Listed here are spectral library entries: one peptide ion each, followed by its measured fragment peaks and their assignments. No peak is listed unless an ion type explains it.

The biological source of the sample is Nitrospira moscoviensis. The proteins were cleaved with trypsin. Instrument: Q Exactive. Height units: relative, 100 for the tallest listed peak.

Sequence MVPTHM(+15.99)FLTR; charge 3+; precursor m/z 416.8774
104.0529 46 immonium M
110.0712 49 immonium H
120.0805 50 immonium F
175.1178 52 y1
203.1204 100 a2
231.1143 14 b2
276.1658 7 y2
378.7071 24 y6-CH4SO^2+
410.7085 12 y6^2+
536.3153 16 y4
619.3541 38 y5-CH4SO
683.3499 16 y5
756.4059 16 y6-CH4SO
Confidence: high

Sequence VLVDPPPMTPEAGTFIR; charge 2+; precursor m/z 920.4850
175.1178 9 y1
185.1645 41 a2
195.1115 9 int(PP)
201.1050 7 int(PM-CO)
213.1592 42 b2
229.0982 6 int(PM)
427.1993 8 int(PPMT)
601.3052 7 y11-H2O^2+
610.3120 8 y11^2+
649.8226 6 y12-H2O^2+
658.8333 100 y12^2+
664.3727 12 y6
707.3589 29 y13^2+
890.4677 45 y8
991.5276 7 y9
1219.6022 43 y11
1316.6595 35 y12
1413.7191 37 y13
Confidence: high

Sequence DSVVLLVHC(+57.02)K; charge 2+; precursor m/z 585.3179
86.0967 65 immonium L/I
110.0712 74 immonium H
129.1020 39 y1-H2O
147.1117 20 y1
175.0704 31 a2
203.0651 26 b2
213.1600 22 int(VL)
284.1228 100 b3-H2O
298.0955 23 int(HC(+57.02))
302.1332 45 b3
307.1425 49 y2
444.1996 56 y3
543.2663 23 y4
769.4313 39 y6
868.5050 26 y7
Confidence: high

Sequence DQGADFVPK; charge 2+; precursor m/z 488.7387
70.0656 38 immonium P
72.0812 22 immonium V
84.0446 12 immonium Q-NH3
84.0809 16 immonium K-NH3
88.0394 41 a1
101.0708 4 immonium Q
101.1076 4 immonium K
120.0805 23 immonium F
129.0657 8 int(GA)
129.1017 23 y1-H2O
147.1123 20 y1
226.0809 6 b2-H2O
226.1538 13 y2-H2O
227.0646 14 b2-NH3
244.0915 32 b2
244.1643 100 y2
301.1125 7 b3
343.2323 11 y3
355.1219 10 b4-NH3
391.1590 12 int(GADF)
Confidence: high

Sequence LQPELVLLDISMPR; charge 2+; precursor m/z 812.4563
175.1180 11 y1
185.1637 6 int(LV-CO)
199.1066 32 int(PE-CO)
213.1584 8 int(LV)
214.1542 5 a2
215.1380 5 int(EL-CO)
219.0780 5 int(SM)
225.1217 25 b2-NH3
227.1012 100 int(PE)
242.1485 42 b2
243.1313 4 int(EL)
255.1434 15 y2-NH3
272.1698 23 y2
340.1847 88 int(PEL)
342.2011 4 int(ELV)
403.2107 13 y3
439.2527 25 int(PELV)
490.2404 17 y4
552.3393 12 int(PELVL)
603.3254 64 y5
665.4210 5 int(PELVLL)
718.3497 37 y6
831.4334 51 y7
944.5187 82 y8
1043.5869 42 y9
1156.6721 33 y10
1285.7091 12 y11
1382.7645 98 y12
Confidence: high